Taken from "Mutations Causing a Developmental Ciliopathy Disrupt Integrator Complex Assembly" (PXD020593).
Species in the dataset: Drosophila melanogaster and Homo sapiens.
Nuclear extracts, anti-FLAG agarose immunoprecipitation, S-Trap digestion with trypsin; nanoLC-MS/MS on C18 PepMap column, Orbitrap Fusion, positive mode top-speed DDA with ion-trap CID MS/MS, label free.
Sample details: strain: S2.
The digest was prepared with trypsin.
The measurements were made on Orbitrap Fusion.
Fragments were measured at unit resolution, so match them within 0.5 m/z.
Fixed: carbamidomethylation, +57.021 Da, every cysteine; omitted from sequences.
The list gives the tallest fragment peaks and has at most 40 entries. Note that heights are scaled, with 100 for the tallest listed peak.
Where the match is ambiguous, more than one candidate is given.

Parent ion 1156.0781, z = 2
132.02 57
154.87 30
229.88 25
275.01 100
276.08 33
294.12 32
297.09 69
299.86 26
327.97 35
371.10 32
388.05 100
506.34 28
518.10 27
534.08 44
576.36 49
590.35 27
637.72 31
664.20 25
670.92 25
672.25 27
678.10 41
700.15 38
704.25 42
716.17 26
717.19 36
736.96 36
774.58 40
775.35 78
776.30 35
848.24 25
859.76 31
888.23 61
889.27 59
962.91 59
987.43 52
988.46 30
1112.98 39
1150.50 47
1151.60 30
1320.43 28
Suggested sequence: NCLPLDFMGLYVLAGLETER
Posterior probability: 0.90
Could also be: n/a
Modified residues: only the fixed ones; Elemental formula: C103H163N25O31S2; Monoisotopic mass: 2310.1388 Da; Precursor mass error: +1.2 ppm; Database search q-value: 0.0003
Identified fragments: b2 (275.01); b3-NH3 (371.10); b3 (388.05); y4 (534.08); y6 (704.25); y7 (775.35); y7 isotope (776.30); y15-H2O 2+ (848.24); y8 (888.23); y17 2+ (962.91); y9 (987.43); y9 isotope (988.46); y10 (1150.50); y10 isotope (1151.60); y12 (1320.43)